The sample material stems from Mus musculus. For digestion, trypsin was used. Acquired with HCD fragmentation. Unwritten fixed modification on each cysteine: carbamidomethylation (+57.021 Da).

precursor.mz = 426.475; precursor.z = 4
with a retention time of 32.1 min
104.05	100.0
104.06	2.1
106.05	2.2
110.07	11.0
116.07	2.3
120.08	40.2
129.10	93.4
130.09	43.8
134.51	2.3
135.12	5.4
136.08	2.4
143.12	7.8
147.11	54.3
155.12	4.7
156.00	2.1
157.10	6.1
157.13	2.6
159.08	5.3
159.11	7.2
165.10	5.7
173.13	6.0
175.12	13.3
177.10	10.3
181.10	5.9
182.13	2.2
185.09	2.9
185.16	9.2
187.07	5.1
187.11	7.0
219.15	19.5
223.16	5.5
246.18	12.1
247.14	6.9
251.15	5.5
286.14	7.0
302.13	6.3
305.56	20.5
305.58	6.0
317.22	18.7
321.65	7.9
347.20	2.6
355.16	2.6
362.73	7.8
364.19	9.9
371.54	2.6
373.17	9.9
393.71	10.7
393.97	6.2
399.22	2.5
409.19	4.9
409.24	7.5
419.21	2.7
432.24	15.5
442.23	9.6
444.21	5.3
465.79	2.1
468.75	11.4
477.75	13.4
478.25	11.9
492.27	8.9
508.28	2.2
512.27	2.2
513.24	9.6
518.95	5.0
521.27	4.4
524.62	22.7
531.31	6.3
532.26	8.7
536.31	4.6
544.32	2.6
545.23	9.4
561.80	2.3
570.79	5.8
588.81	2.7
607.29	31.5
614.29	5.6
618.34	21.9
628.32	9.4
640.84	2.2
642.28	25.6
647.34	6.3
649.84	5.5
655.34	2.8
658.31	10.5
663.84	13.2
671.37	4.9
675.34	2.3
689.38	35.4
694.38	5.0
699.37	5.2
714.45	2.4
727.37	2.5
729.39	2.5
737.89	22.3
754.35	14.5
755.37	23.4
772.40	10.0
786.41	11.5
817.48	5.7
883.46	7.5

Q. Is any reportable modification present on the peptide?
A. No, none.

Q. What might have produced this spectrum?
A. MPSGRDELKASVDAVK (99%)

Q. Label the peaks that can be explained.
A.
104.05  imm M
129.10  y(1)-H2O
147.11  y(1)
130.09  y(1)-NH3
689.38  y(7)
642.28  internal PSGRDE
524.62  y(15)+++
737.89  y(14)++
618.34  y(6)
317.22  y(3)
432.24  y(4)
246.18  y(2)
393.71  y(15)++++
373.17  internal ASVD
513.24  internal PSGRD
492.27  y(14)+++
409.24  y(8)++
159.11  y(3)++
286.14  internal VDA
531.31  y(5)
302.13  internal SVD
393.97  y(15)++++ isotope
817.48  y(8)
694.38  y(13)++
671.37  y(7)-H2O
729.39  y(14)-NH3++
465.79  y(9)++